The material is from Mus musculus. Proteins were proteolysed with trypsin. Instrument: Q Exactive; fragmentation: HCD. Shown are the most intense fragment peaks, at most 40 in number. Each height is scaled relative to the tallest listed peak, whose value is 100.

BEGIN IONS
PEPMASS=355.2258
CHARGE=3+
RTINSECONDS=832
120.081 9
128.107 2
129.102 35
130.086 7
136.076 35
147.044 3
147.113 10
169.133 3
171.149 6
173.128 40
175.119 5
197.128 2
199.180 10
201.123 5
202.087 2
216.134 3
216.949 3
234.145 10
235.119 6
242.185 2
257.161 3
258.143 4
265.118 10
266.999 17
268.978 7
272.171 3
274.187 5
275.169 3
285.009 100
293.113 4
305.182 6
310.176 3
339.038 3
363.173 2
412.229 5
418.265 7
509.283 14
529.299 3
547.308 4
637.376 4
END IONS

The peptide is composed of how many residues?
9 residues long.

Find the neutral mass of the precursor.
(m/z − 1.00728) × 3 = 1062.656 Da.

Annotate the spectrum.
129.102 y1-18; 130.086 y1-17; 147.113 y1; 173.128 a2; 201.123 b2; 257.161 y2-18; 258.143 y2-17; 275.169 y2; 412.229 y3; 509.283 y4; 637.376 y5

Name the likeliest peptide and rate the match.
SLLLKPHQK - 0.99